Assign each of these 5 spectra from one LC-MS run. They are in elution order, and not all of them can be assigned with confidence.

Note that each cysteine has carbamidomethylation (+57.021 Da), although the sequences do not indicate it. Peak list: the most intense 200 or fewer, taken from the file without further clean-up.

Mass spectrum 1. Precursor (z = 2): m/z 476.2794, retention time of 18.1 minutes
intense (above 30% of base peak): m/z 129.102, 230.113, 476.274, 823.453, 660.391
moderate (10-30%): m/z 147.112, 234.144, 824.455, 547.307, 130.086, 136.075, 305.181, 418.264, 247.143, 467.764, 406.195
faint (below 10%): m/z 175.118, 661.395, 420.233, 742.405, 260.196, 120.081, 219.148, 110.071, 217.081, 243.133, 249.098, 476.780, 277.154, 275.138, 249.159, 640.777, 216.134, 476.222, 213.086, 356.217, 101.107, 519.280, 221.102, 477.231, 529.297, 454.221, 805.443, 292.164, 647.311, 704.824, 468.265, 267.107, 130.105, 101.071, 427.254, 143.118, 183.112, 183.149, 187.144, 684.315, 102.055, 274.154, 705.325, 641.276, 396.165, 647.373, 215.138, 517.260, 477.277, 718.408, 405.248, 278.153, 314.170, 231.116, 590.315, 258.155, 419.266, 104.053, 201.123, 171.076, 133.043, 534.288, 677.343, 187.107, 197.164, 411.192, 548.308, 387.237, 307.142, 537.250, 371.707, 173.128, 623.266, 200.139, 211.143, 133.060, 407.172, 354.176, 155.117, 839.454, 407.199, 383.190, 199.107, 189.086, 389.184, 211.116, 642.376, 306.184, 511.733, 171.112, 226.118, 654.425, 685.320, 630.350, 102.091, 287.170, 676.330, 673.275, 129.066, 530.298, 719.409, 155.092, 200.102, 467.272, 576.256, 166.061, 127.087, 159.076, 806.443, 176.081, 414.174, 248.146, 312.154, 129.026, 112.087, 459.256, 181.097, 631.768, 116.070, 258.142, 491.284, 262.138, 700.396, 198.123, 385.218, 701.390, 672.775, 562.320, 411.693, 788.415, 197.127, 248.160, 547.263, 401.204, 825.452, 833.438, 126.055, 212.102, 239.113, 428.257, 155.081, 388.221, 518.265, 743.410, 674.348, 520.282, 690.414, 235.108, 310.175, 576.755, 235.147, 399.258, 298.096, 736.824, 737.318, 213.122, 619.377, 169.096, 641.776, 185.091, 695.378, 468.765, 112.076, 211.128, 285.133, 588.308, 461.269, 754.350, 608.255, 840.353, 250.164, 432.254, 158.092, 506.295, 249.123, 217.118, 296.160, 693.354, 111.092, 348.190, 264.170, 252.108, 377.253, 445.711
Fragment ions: nothing assigned
Proposed peptide: no reliable match
Observed mass: 950.544 Da

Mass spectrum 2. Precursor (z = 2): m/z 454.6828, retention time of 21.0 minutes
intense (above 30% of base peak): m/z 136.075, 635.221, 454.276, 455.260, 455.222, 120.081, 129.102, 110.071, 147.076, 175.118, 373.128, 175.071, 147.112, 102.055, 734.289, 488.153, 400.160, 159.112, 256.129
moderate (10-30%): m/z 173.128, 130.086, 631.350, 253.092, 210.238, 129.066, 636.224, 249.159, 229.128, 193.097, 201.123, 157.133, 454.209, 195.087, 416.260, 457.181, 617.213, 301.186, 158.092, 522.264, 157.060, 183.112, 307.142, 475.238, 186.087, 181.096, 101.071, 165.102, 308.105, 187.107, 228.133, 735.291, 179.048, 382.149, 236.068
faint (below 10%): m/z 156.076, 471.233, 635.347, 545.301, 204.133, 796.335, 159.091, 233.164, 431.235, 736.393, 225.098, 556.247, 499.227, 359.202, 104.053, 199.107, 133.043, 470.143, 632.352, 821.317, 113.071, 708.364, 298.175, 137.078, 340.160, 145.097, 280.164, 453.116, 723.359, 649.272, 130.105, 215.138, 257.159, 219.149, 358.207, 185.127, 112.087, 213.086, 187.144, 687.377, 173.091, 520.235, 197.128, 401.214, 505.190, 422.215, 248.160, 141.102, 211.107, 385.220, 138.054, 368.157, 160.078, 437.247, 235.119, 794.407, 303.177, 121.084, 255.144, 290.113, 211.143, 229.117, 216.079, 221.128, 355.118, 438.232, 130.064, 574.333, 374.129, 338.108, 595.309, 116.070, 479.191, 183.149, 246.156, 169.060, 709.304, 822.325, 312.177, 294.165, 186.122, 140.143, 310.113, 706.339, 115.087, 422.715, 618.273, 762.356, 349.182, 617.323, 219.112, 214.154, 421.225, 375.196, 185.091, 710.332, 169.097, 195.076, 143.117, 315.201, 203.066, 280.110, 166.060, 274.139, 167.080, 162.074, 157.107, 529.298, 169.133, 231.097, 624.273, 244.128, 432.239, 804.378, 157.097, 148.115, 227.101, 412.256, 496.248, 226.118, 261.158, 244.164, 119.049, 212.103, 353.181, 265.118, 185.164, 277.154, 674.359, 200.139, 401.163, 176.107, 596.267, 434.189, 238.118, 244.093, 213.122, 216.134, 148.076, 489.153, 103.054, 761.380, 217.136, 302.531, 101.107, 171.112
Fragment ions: y1 at 179.048, y2 at 236.068, y3 at 373.128, y4 at 488.153, y5 at 635.221, y6 at 734.289, y7 at 821.317, b2 at 175.071, b3 at 274.139, y3-H2O at 355.118, y4-H2O at 470.143, y5-H2O at 617.213, b2-H2O at 157.060, b3-H2O at 256.129, a2 at 147.076, int(DHG) at 310.113, int(FDH) at 400.160, int(FDHG) at 457.181, int(VFDH) at 499.227, H immonium at 110.071, F immonium at 120.081, C(cam) immonium at 133.043, F immonium iso1 at 121.084, y3 iso1 at 374.129, int(FDH) iso1 at 401.163, y4 iso1 at 489.153, y5 iso1 at 636.224, y6 iso1 at 735.291, y7 iso1 at 822.325
Proposed peptide: SSVFDHGC
Estimated probability: 0.99
Chemical formula: C37H53N11O14S | Observed mass: 907.351 Da

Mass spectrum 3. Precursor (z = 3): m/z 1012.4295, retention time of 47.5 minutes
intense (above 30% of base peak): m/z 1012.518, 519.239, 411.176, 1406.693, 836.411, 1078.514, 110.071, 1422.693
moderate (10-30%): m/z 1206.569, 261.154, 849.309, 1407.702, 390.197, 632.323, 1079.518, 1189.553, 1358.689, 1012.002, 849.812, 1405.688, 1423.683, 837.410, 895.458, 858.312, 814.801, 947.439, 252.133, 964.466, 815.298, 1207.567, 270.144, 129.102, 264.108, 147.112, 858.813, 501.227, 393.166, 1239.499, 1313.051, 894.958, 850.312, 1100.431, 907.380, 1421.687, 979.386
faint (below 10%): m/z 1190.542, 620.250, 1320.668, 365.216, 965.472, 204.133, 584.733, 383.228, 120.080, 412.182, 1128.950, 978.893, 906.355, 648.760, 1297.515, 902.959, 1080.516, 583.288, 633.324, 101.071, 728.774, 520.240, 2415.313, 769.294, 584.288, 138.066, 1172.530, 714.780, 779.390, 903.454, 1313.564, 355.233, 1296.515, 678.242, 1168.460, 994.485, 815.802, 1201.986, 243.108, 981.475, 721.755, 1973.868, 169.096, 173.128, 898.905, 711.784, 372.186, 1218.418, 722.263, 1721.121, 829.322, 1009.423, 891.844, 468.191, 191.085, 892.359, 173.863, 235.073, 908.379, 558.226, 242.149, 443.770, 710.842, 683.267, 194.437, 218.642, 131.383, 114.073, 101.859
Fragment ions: y1 at 147.112, y2 at 204.133, y3 at 261.154, y4 at 390.197, y5 at 519.239, y6 at 632.323, y7 at 779.390, y8 at 836.411, y9 at 964.466, y10 at 1078.514, y11 at 1206.569, y13 at 1406.693, b3 at 411.176, b7 at 907.380, b9 at 1168.460, b9 2+ at 584.733, b10 at 1239.499, b10 2+ at 620.250, b11 at 1296.515, b11 2+ at 648.760, b12 2+ at 728.774, b14 2+ at 814.801, b15 2+ at 858.312, b17 2+ at 978.893, b21 2+ at 1201.986, y1-H2O at 129.102, y4-H2O at 372.186, y5-H2O at 501.227, y9-NH3 at 947.439, y11-NH3 at 1189.553, b3-H2O at 393.166, b15-H2O 2+ at 849.309, int(LQ) at 242.149, int(QN) at 243.108, Q immonium at 101.071, H immonium at 110.071, F immonium at 120.080, b3 iso1 at 412.182, y5 iso1 at 520.240, y6 iso1 at 633.324, b14 2+ iso1 at 815.298, b14 2+ iso2 at 815.802, y8 iso1 at 837.410, b15-H2O 2+ iso1 at 849.812, b15-H2O 2+ iso2 at 850.312, b15 2+ iso1 at 858.813, b7 iso1 at 908.379, y9 iso1 at 965.472, y10 iso1 at 1079.518, y10 iso2 at 1080.516, y11 iso1 at 1207.567, b11 iso1 at 1297.515, y13 iso1 at 1407.702
Proposed peptide: SWHPDHFTCAGCGDSLQNQGFIEEGGK via the M+1 peak
Estimated probability: 0.85
Chemical formula: C129H184N38O44S2 | Source protein: PDZ and LIM domain protein 5-like isoform X1 (LOC116308055, A0A6P8J2Q6) | Protein positions: 431-457 | Observed mass: 3034.267 Da (M+1 peak)

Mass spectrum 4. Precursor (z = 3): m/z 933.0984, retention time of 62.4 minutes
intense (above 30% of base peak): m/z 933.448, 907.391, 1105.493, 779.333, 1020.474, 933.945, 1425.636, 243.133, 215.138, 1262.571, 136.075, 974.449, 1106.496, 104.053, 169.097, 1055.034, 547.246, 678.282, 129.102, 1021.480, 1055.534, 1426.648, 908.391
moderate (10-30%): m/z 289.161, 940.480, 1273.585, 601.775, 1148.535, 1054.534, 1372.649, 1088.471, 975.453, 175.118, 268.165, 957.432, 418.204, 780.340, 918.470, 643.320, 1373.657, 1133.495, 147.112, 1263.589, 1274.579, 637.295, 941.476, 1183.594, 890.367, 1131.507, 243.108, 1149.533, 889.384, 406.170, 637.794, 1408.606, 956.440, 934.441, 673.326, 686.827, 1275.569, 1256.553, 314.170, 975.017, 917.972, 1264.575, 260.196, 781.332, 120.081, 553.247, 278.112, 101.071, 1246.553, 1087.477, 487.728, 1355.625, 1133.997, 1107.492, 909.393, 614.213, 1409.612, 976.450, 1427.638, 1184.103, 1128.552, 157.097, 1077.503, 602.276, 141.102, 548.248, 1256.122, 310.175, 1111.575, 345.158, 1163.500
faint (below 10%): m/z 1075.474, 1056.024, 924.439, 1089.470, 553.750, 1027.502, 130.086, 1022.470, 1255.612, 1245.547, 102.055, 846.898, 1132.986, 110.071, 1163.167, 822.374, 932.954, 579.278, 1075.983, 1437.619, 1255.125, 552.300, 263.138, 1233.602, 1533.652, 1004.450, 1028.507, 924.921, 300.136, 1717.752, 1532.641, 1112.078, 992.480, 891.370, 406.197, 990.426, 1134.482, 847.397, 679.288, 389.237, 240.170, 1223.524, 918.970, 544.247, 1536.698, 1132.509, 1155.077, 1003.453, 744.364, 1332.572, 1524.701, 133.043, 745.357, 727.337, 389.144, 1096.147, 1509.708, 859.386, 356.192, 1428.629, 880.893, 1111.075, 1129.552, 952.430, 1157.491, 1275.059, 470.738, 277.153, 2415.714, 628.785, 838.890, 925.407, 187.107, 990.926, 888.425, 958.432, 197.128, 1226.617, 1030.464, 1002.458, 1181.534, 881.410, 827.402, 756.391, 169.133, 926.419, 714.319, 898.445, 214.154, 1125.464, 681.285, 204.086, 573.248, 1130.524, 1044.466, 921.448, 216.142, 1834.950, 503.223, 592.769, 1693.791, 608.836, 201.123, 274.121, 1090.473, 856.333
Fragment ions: nothing assigned
Proposed peptide: no peptide assigned
Observed mass: 2796.273 Da

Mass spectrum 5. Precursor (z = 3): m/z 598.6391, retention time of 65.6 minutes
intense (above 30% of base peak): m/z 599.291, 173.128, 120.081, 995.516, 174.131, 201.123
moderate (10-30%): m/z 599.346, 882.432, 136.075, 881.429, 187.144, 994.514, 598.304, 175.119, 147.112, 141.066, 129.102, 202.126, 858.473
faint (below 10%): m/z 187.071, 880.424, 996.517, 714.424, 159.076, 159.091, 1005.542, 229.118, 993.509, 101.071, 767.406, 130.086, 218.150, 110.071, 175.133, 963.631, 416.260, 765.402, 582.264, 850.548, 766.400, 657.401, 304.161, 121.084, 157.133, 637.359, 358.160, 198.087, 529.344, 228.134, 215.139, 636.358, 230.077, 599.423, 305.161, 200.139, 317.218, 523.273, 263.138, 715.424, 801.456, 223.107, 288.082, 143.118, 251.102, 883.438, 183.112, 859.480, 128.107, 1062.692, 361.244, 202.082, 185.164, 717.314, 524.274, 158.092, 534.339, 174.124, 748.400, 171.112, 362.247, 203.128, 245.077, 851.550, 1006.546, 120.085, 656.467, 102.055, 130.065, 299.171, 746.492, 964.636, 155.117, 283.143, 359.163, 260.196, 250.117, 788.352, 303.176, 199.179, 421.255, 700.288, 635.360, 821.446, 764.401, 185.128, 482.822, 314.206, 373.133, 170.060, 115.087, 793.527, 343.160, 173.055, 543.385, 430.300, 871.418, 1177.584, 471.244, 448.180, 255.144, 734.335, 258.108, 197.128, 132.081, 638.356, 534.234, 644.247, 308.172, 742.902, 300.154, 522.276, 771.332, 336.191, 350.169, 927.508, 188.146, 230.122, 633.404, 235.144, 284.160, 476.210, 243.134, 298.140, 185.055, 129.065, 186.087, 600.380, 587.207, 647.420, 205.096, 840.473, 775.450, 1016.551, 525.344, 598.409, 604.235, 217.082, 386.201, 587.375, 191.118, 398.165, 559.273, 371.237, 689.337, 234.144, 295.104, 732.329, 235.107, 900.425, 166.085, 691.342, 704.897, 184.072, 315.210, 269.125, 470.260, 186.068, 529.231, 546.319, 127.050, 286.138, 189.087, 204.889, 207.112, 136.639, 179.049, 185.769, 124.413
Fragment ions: y1 at 175.119, y2 at 303.176, y3 at 416.260, y4 at 529.344, y5 at 600.380, y6 at 657.401, y7 at 714.424, y8 at 801.456, y9 at 858.473, y10 at 1005.542, b5 at 604.235, b6 at 717.314, b7 at 788.352, y1-NH3 at 158.092, y9-H2O at 840.473, b5-NH3 at 587.207, b6-NH3 at 700.288, b7-NH3 at 771.332, prec 3+ at 598.304, Q immonium at 101.071, F immonium at 120.081, W immonium at 159.091, F immonium iso1 at 121.084, y7 iso1 at 715.424, y9 iso1 at 859.480, y10 iso1 at 1006.546
Proposed peptide: WSTDNIAFGSGGALLQR via the M+1 peak
Estimated probability: 0.99
Chemical formula: C79H121N23O25 | Source protein: Nicotinamide phosphoribosyltransferase (LOC116302032, A0A6P8IK00) | Protein positions: 358-374 | Observed mass: 1792.895 Da (M+1 peak)

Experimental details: Sample species: Actinia fragacea. Sample conditions: material: nematocysts; extract: SDT buffer protein extract, trypsin digest. Digestion of the proteins employed trypsin. Measured on Q Exactive HF.